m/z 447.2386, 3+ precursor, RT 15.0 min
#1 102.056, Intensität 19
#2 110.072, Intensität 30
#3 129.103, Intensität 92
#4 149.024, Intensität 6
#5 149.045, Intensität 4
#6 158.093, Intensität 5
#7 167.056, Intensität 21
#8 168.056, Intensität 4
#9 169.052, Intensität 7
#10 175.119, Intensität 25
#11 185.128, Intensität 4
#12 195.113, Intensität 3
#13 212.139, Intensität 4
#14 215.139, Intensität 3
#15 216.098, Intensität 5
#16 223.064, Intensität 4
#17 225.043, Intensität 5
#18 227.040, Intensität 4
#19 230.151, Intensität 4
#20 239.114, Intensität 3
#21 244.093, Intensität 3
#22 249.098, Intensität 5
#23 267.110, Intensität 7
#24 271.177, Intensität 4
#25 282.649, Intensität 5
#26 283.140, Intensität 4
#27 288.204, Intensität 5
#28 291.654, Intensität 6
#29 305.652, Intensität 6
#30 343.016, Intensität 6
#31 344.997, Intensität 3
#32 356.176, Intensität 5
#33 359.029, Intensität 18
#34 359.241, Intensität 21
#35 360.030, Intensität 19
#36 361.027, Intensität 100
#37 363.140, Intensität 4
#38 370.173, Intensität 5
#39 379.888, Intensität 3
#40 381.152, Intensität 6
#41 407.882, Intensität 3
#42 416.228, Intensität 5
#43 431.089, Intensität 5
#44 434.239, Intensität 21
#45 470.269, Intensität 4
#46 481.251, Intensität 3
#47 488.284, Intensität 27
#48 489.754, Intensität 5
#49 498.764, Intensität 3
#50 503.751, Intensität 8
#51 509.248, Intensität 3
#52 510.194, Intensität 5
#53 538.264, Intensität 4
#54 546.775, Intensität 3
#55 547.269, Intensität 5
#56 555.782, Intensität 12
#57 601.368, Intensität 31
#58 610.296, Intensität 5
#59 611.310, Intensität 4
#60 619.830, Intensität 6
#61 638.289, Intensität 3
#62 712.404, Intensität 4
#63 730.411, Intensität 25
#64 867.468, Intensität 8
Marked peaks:
102.056: E immonium
110.072: H immonium
158.093: y1-NH3
175.119: y1
212.139: b2-H2O
230.151: b2
271.177: y2-NH3
288.204: y2
305.652: b5++
359.241: y3
363.140: internal-NEH-H2O
370.173: b6++
381.152: internal-NEH
434.239: y7++
470.269: y4-H2O
488.284: y4
489.754: y8-H2O++
498.764: y8++
509.248: internal-KNEH
510.194: internal-NEHE
546.775: y9-H2O++
547.269: y9-NH3++
555.782: y9++
601.368: y5
610.296: b5
619.830: y10++
712.404: y6-H2O
730.411: y6
867.468: y7
Sequence: TKNEHELEAIR (confidence 0.99)
Modified residues: none | Monoisotopic mass: 1338.6892 Da | Intensity explained: 44% | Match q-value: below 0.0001 | Stretches of unproven order: none

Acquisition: Sample details: material: dried whole insect powder. For digestion, trypsin was used. Instrument used: Q Exactive HF.